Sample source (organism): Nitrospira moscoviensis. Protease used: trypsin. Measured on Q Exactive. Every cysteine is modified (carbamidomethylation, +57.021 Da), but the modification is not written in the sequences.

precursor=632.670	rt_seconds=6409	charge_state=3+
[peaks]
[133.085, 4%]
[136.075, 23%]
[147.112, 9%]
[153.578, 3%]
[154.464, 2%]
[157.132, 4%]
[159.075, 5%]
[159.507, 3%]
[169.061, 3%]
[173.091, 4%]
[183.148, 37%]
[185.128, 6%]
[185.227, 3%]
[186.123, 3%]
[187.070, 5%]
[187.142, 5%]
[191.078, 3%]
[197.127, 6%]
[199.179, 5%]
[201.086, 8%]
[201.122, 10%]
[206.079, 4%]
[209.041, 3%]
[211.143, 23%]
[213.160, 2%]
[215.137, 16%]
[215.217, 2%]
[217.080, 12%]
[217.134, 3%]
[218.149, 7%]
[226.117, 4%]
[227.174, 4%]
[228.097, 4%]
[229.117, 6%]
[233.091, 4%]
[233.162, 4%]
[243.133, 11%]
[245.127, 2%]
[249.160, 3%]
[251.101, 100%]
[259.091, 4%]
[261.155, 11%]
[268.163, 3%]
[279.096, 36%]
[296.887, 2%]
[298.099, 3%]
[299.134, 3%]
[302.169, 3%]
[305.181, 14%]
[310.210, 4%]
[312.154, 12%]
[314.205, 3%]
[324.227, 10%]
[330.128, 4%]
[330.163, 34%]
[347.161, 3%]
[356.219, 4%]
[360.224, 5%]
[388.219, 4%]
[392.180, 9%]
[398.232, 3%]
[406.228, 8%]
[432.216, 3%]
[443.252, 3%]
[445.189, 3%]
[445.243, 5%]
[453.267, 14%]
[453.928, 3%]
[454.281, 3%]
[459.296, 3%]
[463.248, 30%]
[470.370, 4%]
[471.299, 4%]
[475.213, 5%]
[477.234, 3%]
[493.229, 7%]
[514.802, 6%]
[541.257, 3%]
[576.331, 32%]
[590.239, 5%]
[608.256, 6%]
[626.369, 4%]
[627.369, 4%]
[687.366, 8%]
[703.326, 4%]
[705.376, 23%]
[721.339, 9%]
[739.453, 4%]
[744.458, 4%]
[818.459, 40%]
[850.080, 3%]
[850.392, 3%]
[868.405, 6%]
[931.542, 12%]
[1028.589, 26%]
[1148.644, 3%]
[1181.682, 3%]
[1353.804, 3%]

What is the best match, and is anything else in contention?
DYLTDLFPILEIGTSAK (prob. 99%)

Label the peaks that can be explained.
| m/z | ion |
|---|---|
| 136.075 | imm Y |
| 147.112 | y1+ |
| 159.075 | int. GT |
| 183.148 | int. PI-CO |
| 187.142 | int. LT-CO |
| 197.127 | int. LT-H2O |
| 199.179 | int. IL-CO |
| 201.122 | y2-NH3+ |
| 211.143 | int. PI |
| 215.137 | int. LT |
| 217.080 | int. TD |
| 217.134 | int. FP-CO |
| 218.149 | y2+ |
| 227.174 | int. IL |
| 229.117 | int. DL |
| 243.133 | int. LE |
| 245.127 | int. FP |
| 251.101 | a2+ |
| 279.096 | b2+ |
| 305.181 | y3+ |
| 312.154 | int. LTD-H2O |
| 324.227 | int. PIL |
| 330.163 | int. LTD |
| 356.219 | int. ILE |
| 388.219 | y4-H2O+ |
| 392.180 | b3+ |
| 406.228 | y4+ |
| 445.243 | y5-H2O+ |
| 453.267 | int. PILE |
| 463.248 | y5+ |
| 475.213 | b4-H2O+ |
| 477.234 | int. TDLF |
| 493.229 | b4+ |
| 514.802 | y10++ |
| 576.331 | y6+ |
| 590.239 | b5-H2O+ |
| 608.256 | b5+ |
| 687.366 | y7-H2O+ |
| 703.326 | b6-H2O+ |
| 705.376 | y7+ |
| 721.339 | b6+ |
| 818.459 | y8+ |
| 850.392 | b7-H2O+ |
| 868.405 | b7+ |
| 931.542 | y9+ |
| 1028.589 | y10+ |
Probable second peptide in the scan: MGKPLVIIAEEVEGEALATLVVNK, charge 4, m/z 631.61; its peaks: y2+ 261.155, y3+ 360.224, b6+ 626.369, b7+ 739.453, y7+ 744.458